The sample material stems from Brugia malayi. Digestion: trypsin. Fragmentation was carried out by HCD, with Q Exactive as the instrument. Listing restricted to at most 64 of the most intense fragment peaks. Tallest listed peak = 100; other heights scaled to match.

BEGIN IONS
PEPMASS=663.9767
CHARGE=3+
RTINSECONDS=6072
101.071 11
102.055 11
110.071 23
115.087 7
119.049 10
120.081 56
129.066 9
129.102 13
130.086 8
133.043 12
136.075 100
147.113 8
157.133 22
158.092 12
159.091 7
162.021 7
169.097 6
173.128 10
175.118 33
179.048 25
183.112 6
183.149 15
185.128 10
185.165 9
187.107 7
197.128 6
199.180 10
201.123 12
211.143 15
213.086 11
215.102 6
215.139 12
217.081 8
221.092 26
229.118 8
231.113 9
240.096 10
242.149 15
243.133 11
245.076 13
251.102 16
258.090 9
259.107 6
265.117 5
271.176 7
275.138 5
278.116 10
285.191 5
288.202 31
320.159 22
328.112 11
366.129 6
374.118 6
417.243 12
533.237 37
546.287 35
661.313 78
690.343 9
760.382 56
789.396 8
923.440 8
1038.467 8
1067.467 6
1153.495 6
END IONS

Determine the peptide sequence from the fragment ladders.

The 3+ precursor ion, m/z 663.9767, has neutral mass 1988.908 Da.

y series, C-terminal end first, starting from the mass of water plus a proton (19.018):
y1 175.118: +156.100 = R
y2 288.202: +113.084 = L/I
y3 417.243: +129.041 = E
y4 546.287: +129.044 = E
y5 661.313: +115.026 = D
y6 760.382: +99.069 = V
y7 923.440: +163.058 = Y
y8 1038.467: +115.027 = maybe D
y9 1153.495: +115.028 = D
Subtracting the last y ion from MH+: 836.42 = an open gap

b series (read from the N-terminus; start 1.007, a proton):
b2 221.092: +220.085 = a gap consistent with G + Y
b3 320.159: +99.067 = V
b? 690.343: +370.184 = an open gap
b? 1067.467: +377.124 = an open gap

The complement of y 1153.495 lies 147.08 from b 690.343: F

Partial sequence: [220.085]V[370.184]FD[115.027]YVDEELR. Each L may be isoleucine.

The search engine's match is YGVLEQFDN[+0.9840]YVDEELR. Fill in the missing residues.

220.085 = YG (calculated 220.085)
370.184 = LEQ (calculated 370.185)
115.027 = N[+0.9840] (calculated 115.027)
Calculated mass 1988.900 Da; observed 1988.908 Da.

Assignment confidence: 0.98
Peaks accounted for: 101.071 is immonium Q; 102.055 is immonium E; 120.081 is immonium F; 136.075 is immonium Y; 158.092 is y1-NH3; 175.118 is y1; 187.107 is internal VD-CO; 215.102 is internal VD; 215.139 is internal LE-CO; 217.081 is internal DE-CO; 221.092 is b2; 243.133 is internal LE; 245.076 is internal DE; 271.176 is y2-NH3; 288.202 is y2; 320.159 is b3; 374.118 is internal DEE; 417.243 is y3; 546.287 is y4; 661.313 is y5; 690.343 is b6; 760.382 is y6; 923.440 is y7; 1038.467 is y8; 1067.467 is b9; 1153.495 is y9